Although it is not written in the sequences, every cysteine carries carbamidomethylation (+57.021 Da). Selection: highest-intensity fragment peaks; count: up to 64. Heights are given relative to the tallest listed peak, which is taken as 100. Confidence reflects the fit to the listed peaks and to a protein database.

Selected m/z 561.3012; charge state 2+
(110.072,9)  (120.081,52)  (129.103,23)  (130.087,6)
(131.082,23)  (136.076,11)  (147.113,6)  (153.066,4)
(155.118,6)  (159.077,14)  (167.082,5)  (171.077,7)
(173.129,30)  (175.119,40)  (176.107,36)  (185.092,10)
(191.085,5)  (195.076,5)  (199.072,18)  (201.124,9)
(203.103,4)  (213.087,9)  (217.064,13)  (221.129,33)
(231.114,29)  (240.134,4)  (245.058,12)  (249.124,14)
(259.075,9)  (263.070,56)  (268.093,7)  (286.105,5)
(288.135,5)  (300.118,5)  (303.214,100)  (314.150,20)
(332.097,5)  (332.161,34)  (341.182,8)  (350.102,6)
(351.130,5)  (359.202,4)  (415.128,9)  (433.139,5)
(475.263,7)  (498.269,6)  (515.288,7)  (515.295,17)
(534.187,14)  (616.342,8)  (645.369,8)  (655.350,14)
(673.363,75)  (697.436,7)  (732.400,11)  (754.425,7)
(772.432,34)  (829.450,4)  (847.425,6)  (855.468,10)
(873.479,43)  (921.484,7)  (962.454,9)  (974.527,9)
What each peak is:
mz,ion
120.081,imm F
131.082,internal GT-CO
159.077,internal GT
173.129,internal TV-CO
175.119,y1
185.092,internal PD-CO
201.124,internal TV
203.103,internal TT
213.087,internal PD
221.129,a2
231.114,b2-H2O
249.124,b2
303.214,y2
332.161,b3-H2O
341.182,internal PDK
498.269,y4-NH3
515.295,y4
616.342,y5
655.350,y6-H2O
673.363,y6
754.425,y7-H2O
772.432,y7
855.468,y8-H2O
873.479,y8
974.527,y9
Putative peptide: FTTVGTPDKR
Estimated confidence: 0.99
Lower-ranked matches: none
Monoisotopic mass: 1120.5877 Da
Explained intensity: 62%
Bonds covered: 8 of 9
Observed mass: 1120.588 Da
Specificity: one end was not made by the enzyme
Order not shown by the fragments: P7-D8

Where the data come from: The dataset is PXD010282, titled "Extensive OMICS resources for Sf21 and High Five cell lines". The study covers Spodoptera frugiperda and Trichoplusia ni. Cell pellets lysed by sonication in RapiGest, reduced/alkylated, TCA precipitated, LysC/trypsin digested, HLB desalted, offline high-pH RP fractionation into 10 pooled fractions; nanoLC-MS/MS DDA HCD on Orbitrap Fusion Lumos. Experimental condition: strain: Sf21; material: cells; extract: tryptic peptides, high pH reversed-phase prefractionated; method: MaxQuant Andromeda peak list, HCD FTMS. Enzymatic digestion was performed using trypsin. Note that fragments of known charge are reported as if singly charged.